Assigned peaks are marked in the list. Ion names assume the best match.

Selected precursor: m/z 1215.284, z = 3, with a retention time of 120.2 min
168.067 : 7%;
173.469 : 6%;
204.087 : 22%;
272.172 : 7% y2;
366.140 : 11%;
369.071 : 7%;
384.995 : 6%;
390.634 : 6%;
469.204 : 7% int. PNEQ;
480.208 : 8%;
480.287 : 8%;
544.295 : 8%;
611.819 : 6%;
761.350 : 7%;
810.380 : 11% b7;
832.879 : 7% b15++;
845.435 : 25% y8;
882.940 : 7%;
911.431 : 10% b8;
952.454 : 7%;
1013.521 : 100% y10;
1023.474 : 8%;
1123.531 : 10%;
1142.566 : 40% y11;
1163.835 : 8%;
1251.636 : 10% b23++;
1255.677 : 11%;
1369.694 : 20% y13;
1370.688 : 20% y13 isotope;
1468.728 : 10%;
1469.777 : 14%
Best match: AYANDKFTPNEQVEGVVVTLVNLEPAPGFSANPR 0.90
Modifications: none; Molecular formula: C163H251N43O52; Monoisotopic mass: 3642.8318 Da; Share of listed intensity explained: 59%; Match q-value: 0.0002; Order not shown by the fragments: A1-F7, P9-G15, V16-V21, N22-L23, P25-A26, P27-N32, P33-R34

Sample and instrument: organism=Sus scrofa. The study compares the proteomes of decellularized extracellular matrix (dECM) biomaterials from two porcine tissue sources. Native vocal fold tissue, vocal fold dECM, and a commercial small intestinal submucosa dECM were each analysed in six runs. The sample: material: vocal fold; treatment: decellularized. Protease used: trypsin. Spectrometer: Orbitrap Fusion.